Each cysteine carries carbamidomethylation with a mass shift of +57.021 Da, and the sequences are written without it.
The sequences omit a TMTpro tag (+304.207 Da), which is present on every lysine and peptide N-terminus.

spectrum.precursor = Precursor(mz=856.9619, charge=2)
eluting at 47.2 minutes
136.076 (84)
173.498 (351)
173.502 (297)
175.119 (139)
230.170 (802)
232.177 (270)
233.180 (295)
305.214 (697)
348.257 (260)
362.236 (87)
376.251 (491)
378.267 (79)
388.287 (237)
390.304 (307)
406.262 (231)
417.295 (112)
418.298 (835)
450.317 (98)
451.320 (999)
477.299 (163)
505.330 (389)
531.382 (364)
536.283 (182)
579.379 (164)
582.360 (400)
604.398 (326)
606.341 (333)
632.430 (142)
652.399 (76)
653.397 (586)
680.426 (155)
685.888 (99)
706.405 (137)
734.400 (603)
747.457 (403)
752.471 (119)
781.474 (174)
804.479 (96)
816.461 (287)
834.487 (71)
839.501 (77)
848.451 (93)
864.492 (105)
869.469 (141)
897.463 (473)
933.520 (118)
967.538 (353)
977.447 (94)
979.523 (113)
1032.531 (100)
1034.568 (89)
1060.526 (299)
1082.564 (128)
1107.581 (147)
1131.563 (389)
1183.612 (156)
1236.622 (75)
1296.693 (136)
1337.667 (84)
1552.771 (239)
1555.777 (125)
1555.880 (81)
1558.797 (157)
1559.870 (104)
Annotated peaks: 451.320 y1+ +K; 582.360 y2+ +M; 653.397 y3+ +A; 816.461 y4+ +Y; 979.523 y5+ +Y; 1107.581 y6+ +Q; 1236.622 y7+ +E; 1337.667 y8+ +T; 376.251 b1+ +A; 477.299 b2+ +T; 606.341 b3+ +E; 734.400 b4+ +Q; 897.463 b5+ +Y; 1060.526 b6+ +Y; 1131.563 b7+ +A; 348.257 a1+; 706.405 a4+; 869.469 a5+; 1032.531 a6+; 848.451 precursor-NH3++; 136.076 Y immonium; 305.214 cleaved tag
Best hit: ATEQYYAMK 0.99
PTMs: only the fixed ones; Elemental formula: C65[13C]14H123N13[15N]4O22S; Calculated monoisotopic mass: 1711.9100 Da; Mass error: -0.5 ppm; Matched intensity: 44%; Cleavages seen: 8 of 8; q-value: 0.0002; Species: Rattus norvegicus; Order not fixed by the main ion series: none

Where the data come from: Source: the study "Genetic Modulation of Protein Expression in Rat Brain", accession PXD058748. The biological source of the sample is Rattus norvegicus. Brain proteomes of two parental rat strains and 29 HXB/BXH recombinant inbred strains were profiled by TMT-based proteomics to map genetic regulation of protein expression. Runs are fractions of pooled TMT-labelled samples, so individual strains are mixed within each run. Sample conditions: material: whole brain. Protease used: trypsin. Data were collected with HCD fragmentation on Orbitrap Fusion.